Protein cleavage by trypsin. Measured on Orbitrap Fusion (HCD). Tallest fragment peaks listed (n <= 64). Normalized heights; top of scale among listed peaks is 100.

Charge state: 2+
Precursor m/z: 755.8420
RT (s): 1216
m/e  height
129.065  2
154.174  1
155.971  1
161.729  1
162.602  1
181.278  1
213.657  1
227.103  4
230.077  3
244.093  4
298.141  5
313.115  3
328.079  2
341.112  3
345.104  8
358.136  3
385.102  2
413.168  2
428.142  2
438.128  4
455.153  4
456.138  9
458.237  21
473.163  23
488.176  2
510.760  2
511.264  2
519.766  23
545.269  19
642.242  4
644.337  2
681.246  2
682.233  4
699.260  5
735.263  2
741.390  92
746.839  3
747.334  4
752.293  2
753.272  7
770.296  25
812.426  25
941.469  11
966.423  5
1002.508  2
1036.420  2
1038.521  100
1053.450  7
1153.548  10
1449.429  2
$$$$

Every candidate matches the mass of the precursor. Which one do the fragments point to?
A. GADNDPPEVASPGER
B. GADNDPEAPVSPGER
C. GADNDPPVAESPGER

The peptide is GADNDPEAPVSPGER (B).

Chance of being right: 99%
Fragment annotation: [(129.065, "b(2)"), (227.103, "PE internal"), (230.077, "DN internal"), (244.093, "b(3)"), (298.141, "PEA internal"), (341.112, "b(4)-NH3"), (345.104, "DND internal"), (358.136, "b(4)"), (413.168, "DPEA internal"), (455.153, "b(5)-H2O"), (456.138, "b(5)-NH3"), (458.237, "y(4)"), (473.163, "b(5)"), (510.760, "y(10)-H2O²⁺"), (511.264, "y(10)-H2O²⁺ M+1"), (519.766, "y(10)²⁺"), (545.269, "y(5)"), (644.337, "y(6)"), (681.246, "b(7)-H2O"), (682.233, "b(7)-NH3"), (699.260, "b(7)"), (741.390, "y(7)"), (746.839, "precursor-H2O²⁺"), (747.334, "precursor-NH3²⁺"), (753.272, "b(8)-NH3"), (770.296, "b(8)"), (812.426, "y(8)"), (941.469, "y(9)"), (966.423, "b(10)"), (1036.420, "b(11)-NH3"), (1038.521, "y(10)"), (1053.450, "b(11)"), (1153.548, "y(11)")]